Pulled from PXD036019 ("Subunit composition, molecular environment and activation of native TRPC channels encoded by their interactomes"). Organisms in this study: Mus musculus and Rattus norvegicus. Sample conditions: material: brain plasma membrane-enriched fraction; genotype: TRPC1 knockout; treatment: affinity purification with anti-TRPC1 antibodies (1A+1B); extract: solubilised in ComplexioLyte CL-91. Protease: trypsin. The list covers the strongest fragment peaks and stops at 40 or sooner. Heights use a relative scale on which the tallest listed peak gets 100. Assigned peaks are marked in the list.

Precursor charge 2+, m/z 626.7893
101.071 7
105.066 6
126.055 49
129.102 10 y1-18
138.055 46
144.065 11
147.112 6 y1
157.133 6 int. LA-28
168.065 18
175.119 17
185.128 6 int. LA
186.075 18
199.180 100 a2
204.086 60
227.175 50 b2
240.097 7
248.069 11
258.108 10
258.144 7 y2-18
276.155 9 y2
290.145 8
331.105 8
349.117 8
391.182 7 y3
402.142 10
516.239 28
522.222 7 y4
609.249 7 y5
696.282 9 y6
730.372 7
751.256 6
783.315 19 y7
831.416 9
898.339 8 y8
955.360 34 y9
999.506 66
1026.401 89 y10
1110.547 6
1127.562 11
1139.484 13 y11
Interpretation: ILAGDSSSMDEK
Reliability: 99%
Competing matches: none
PTMs: none
Chemical formula: C50H85N13O22S
Matched intensity: 48%
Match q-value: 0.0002
Organism: Mus musculus
Neutral mass: 1251.564 Da
Residues the ladder does not order: none